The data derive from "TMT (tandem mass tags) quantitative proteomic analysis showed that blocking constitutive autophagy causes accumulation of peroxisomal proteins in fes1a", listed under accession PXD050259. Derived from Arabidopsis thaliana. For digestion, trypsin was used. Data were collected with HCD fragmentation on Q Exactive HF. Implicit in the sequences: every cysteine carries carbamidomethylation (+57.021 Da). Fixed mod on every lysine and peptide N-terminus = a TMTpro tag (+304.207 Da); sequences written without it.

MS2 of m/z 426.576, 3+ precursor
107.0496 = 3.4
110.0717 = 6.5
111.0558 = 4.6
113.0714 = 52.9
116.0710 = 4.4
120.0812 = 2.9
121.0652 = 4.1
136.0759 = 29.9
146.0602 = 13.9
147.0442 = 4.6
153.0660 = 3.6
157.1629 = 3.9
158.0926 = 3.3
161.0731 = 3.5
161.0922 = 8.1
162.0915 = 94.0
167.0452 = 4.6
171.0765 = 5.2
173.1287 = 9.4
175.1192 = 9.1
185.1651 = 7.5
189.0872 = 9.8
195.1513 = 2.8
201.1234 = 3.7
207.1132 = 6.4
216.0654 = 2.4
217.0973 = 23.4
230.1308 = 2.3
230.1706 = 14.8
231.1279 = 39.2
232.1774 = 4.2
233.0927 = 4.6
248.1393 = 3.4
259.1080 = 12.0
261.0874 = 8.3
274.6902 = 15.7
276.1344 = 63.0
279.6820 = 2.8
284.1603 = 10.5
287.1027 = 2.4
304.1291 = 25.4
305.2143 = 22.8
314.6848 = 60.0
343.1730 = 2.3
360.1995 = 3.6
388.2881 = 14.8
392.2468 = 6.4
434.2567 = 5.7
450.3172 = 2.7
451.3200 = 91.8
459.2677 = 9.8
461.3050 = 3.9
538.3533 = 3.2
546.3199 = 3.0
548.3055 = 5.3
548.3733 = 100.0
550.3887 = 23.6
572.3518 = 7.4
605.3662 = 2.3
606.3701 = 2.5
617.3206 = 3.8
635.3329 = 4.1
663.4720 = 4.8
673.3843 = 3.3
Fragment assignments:
- 175.1192: y1
- 360.1995: y3
- 459.2677: y4
- 572.3518: y5
- 434.2567: b1
- 548.3055: b2
- 635.3329: b3
- 158.0926: y1-NH3
- 343.1730: y3-NH3
- 617.3206: b3-H2O
- 305.2143: whole tag
Candidate sequences: {"ENSAIVNAR": "high, 90%"}
Theoretical neutral mass: 1276.7060 Da
Matched intensity: 8%
Protein: 17.6 kDa class I heat shock protein 2 (HSP17.6B, Q9ZW31)
Position in protein: 39-47
Organism: Arabidopsis thaliana
Neutral mass: 1276.706 Da
Residues whose order the peaks leave open: N7-A8